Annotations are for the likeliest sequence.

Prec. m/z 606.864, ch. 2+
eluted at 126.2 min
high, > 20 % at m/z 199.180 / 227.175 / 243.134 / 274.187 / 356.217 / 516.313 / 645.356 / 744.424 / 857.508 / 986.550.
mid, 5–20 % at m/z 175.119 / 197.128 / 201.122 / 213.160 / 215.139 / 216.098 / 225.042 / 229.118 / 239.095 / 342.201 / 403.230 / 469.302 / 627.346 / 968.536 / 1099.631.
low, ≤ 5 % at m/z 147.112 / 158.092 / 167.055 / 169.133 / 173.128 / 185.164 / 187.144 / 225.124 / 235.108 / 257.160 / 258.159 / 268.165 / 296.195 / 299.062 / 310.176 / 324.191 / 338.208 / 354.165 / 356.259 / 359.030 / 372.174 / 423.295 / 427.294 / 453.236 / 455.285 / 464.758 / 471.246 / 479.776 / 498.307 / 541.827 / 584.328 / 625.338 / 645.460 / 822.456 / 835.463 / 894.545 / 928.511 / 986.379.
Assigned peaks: y(1) 175.119, y(2) 274.187, y(3) 403.230, y(4) 516.313, y(5) 645.356, y(6) 744.424, y(7) 857.508, y(8) 986.550, y(9) 1099.631, b(2) 227.175, b(3) 356.217, b(4) 469.302, y(1)-17 158.092, y(2)-17 257.160, y(4)-18 498.307, y(5)-18 627.346, y(8)-18 968.536, b(3)-18 338.208, a(2) 199.180, int LV-28 185.164, int VE-28 201.122, int LV 213.160, int LE-28 215.139, int LE-18 225.124, int VE 229.118, int LE 243.134, int ELV-18 324.191, int ELV 342.201, int ELE-18 354.165, int ELE 372.174, int LELV 455.285, int ELVE 471.246
Match: LLELVELEVR
Estimated probability: 99%
Competing matches: nothing close
Modifications: none
Formula: C55H97N13O17
Theoretical neutral mass: 1211.7125 Da
Bond coverage: 9 of 9
Source protein: Elongation factor Tu (tuf, Q6MJ00)
Protein's organism: Bdellovibrio bacteriovorus
Observed mass: 1211.713 Da
Peptide ends: one end was not made by the enzyme
Order not fixed by the main ion series: none

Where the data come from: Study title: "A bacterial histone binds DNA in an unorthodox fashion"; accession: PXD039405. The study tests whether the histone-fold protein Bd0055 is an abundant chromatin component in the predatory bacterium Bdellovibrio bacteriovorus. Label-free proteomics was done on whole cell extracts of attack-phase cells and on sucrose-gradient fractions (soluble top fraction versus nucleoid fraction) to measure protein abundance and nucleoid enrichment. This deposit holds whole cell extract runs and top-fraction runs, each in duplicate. Sample conditions: organism: Bdellovibrio bacteriovorus; material: cells; extract: whole cell extract; method: Q Exactive, HCD, 120 min gradient. Digest: trypsin. Acquired with HCD fragmentation.